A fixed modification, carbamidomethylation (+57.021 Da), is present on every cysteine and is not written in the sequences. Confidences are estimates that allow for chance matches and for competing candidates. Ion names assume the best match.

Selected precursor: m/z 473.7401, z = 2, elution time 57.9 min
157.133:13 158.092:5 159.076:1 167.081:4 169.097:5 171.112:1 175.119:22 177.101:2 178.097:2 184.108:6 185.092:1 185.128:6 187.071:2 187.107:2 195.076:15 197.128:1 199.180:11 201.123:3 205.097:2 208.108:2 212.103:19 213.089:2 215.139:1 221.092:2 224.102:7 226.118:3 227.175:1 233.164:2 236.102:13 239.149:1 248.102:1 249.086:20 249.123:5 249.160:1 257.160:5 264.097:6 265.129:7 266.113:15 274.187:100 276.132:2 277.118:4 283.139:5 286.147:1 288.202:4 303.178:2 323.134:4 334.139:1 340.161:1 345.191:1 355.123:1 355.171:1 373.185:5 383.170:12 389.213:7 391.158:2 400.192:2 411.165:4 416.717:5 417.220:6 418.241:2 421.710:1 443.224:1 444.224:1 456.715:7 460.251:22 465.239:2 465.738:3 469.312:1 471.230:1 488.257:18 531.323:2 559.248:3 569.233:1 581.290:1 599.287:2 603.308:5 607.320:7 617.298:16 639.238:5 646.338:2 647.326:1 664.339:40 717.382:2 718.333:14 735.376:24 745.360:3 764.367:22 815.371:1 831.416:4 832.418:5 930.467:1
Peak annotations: 175.119 y1 +R, 274.187 y2 +V, 389.213 y3 +D, 460.251 y4 +A, 607.320 y5 +F, 664.339 y6 +G, 735.376 y7 +A, 416.717 y8(2+) +P, 212.103 b2 +NP, 283.139 b3 +A, 340.161 b4 +G, 158.092 y1-NH3, 257.160 y2-NH3, 443.224 y4-NH3, 195.076 b2-NH3, 265.129 b3-H2O, 266.113 b3-NH3, 323.134 b4-NH3, 184.108 a2, 159.076 internal AD-CO, 169.097 internal PA, 177.101 internal GF-CO, 187.071 internal AD, 205.097 internal GF, 226.118 internal PAG, 276.132 internal AGF, 334.139 internal FAD, 373.185 internal PAGF, 391.158 internal GFAD, 444.224 internal PAGFA, 559.248 internal PAGFAD
Sequence: NPAGFADVR
Conf.: 99%
Formula: C41H63N13O13; Precursor mass error: -1.2 ppm; Share of listed intensity explained: 56%; Bonds covered: 8 of 8; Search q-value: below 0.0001

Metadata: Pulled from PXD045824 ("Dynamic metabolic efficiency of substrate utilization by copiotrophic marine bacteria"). Species listed for the study: Alteromonas macleodii and Ruegeria pomeroyi DSS-3. Experimental condition: strain: DSS-3; material: cells; medium: acetate. Digestion was done with trypsin. Spectra from Orbitrap Fusion.